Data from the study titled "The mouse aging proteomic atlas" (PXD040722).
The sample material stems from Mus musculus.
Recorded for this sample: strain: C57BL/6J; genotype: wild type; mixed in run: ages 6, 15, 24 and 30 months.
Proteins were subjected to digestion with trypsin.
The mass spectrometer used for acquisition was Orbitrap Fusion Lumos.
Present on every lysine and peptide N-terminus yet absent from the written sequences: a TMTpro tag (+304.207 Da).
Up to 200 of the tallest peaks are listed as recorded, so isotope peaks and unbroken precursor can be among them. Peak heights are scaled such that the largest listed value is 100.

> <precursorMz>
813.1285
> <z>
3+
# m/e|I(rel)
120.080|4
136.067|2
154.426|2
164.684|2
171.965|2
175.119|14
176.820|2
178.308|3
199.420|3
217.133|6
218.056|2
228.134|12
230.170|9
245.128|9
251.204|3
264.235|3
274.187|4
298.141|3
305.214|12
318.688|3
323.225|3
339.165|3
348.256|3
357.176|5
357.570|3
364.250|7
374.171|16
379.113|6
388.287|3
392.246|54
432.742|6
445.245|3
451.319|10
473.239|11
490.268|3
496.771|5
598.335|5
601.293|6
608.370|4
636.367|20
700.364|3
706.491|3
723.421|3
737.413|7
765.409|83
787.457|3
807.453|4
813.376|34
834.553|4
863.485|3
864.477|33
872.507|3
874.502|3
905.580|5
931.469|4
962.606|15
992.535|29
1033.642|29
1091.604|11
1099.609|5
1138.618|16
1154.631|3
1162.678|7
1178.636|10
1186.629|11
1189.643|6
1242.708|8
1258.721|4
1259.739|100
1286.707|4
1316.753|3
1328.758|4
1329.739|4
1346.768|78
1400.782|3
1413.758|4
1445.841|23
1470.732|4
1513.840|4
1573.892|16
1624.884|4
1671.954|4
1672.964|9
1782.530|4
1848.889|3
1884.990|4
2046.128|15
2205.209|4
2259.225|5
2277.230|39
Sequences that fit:
* SPFEVQVSPEAGAQKVR (firm)
Modified residues: only the fixed ones | Cleavages seen: 15 of 16 | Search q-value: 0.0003 | From protein: Filamin-C (Flnc, Q8VHX6) | Residues: 560-576 | Neutral mass: 2436.364 Da
Assigned peaks: Imm-F (120.080) | y1 (175.119) | internal PF-28 (217.133) | internal VQ (228.134) | internal PF (245.128) | y2 (274.187) | internal PEA (298.141) | tag ion (305.214) | internal EVQ-18 (339.165) | internal EVQ (357.176) | a1 (364.250) | internal PFE (374.171) | b1 (392.246) | internal PFEV (473.239) | internal PFEVQ (601.293) | a3 (608.370) | b3 (636.367) | internal PFEVQV (700.364) | y3 (706.491) | y11^2 (723.421) | a4 (737.413) | b4 (765.409) | y12^2 (787.457) | p-17^3 (807.453) | y4 (834.553) | b5 (864.477) | y5 (905.580) | y6 (962.606) | b6 (992.535) | y7 (1033.642) | b7 (1091.604) | y8 (1162.678) | b8 (1178.636) | y9-17 (1242.708) | y9 (1259.739) | y10-18 (1328.758) | y10-17 (1329.739) | y10 (1346.768) | y11 (1445.841) | y12 (1573.892) | y13 (1672.964) | y16 (2046.128)